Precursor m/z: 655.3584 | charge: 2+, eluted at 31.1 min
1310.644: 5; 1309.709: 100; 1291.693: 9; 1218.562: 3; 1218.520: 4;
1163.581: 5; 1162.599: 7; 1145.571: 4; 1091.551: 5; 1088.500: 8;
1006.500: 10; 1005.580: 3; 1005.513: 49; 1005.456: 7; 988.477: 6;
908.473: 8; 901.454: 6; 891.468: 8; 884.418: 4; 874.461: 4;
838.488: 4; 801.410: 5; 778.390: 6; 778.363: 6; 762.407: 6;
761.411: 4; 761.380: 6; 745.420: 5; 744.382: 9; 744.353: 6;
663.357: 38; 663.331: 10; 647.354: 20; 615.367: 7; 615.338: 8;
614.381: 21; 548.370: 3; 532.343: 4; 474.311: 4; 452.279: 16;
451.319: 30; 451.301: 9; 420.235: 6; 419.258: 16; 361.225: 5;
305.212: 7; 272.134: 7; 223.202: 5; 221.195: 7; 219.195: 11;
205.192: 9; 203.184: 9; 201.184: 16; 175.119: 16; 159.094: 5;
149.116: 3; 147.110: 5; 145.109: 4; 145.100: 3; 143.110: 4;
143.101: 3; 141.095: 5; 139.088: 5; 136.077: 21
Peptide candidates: {"[iTRAQ8plex]-NIDNFLNR": "99%"}
PTMs: an iTRAQ 8-plex tag on the N-terminus
Precursor error: -5.4 ppm
Explained intensity: 22%
Protein: Rho-associated protein kinase 2 (ROCK2, A0ABI7XUY4)
Taxon: Felis catus
Neutral mass: 1308.702 Da
Fragment annotation:
1310.644: 5 ?; 1309.709: 100 ?; 1291.693: 9 ?; 1218.562: 3 ?; 1218.520: 4 ?;
1163.581: 5 ?; 1162.599: 7 ?; 1145.571: 4 ?; 1091.551: 5 ?; 1088.500: 8 ?;
1006.500: 10 ?; 1005.580: 3 ?; 1005.513: 49 ?; 1005.456: 7 ?; 988.477: 6 ?;
908.473: 8 b5; 901.454: 6 ?; 891.468: 8 y7; 884.418: 4 ?; 874.461: 4 ?;
838.488: 4 ?; 801.410: 5 ?; 778.390: 6 y6; 778.363: 6 ?; 762.407: 6 ?;
761.411: 4 b4; 761.380: 6 ?; 745.420: 5 ?; 744.382: 9 b4-NH3; 744.353: 6 ?;
663.357: 38 y5; 663.331: 10 ?; 647.354: 20 b3; 615.367: 7 ?; 615.338: 8 ?;
614.381: 21 ?; 548.370: 3 ?; 532.343: 4 b2; 474.311: 4 ?; 452.279: 16 ?;
451.319: 30 ?; 451.301: 9 ?; 420.235: 6 ?; 419.258: 16 b1; 361.225: 5 ?;
305.212: 7 cleaved tag; 272.134: 7 y2-NH3; 223.202: 5 ?; 221.195: 7 ?; 219.195: 11 ?;
205.192: 9 ?; 203.184: 9 ?; 201.184: 16 ?; 175.119: 16 y1; 159.094: 5 ?;
149.116: 3 ?; 147.110: 5 ?; 145.109: 4 ?; 145.100: 3 ?; 143.110: 4 ?;
143.101: 3 ?; 141.095: 5 ?; 139.088: 5 ?; 136.077: 21 ?

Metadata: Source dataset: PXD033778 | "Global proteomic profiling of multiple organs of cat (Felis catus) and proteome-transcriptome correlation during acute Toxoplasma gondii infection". Origin (species): Felis catus. The sample: time: 7 days post-infection. The digestion used trypsin. For these measurements the instrument was TripleTOF 5600.